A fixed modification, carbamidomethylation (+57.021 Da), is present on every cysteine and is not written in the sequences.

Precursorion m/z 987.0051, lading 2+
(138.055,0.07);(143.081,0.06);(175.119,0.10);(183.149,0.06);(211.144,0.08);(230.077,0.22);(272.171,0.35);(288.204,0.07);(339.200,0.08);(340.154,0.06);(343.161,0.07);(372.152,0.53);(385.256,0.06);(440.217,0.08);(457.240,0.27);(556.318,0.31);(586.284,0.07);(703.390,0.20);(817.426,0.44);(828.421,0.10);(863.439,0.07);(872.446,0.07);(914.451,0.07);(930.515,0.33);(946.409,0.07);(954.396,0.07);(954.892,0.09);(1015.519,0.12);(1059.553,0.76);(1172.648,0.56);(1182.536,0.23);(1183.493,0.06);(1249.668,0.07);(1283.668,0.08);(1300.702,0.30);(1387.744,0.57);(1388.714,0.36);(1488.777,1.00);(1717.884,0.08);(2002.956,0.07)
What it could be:
#1 AANDITSQLEINFGNLPR	99%
PTMs: none; Elemental formula: C85H137N25O29; Monoisotopic mass: 1972.0014 Da; Intensity explained: 75%; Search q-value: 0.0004; Source protein: Intracellular hyaluronan-binding protein 4 (Habp4, Q9JKS5); Protein positions: 347-364
Annotated peaks: 143.081 -> b2, 175.119 -> y1, 183.149 -> int(LP-CO), 211.144 -> int(LP), 230.077 -> int(ND), 272.171 -> y2, 343.161 -> int(NDI), 372.152 -> b4, 385.256 -> y3, 556.318 -> y5, 586.284 -> b6, 703.390 -> y6, 817.426 -> y7, 914.451 -> b9, 930.515 -> y8, 1059.553 -> y9, 1172.648 -> y10, 1283.668 -> y11-NH3, 1300.702 -> y11, 1387.744 -> y12, 1488.777 -> y13

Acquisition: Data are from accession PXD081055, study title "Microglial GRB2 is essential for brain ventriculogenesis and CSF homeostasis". The sample was prepared from Mus musculus. The sample: material: whole brain; genotype: microglia-specific Grb2 knockout (Cx3cr1-Cre Grb2 fl/fl); health: hydrocephalus. Protease for the digest: trypsin. Acquisition: HCD on Q Exactive Plus.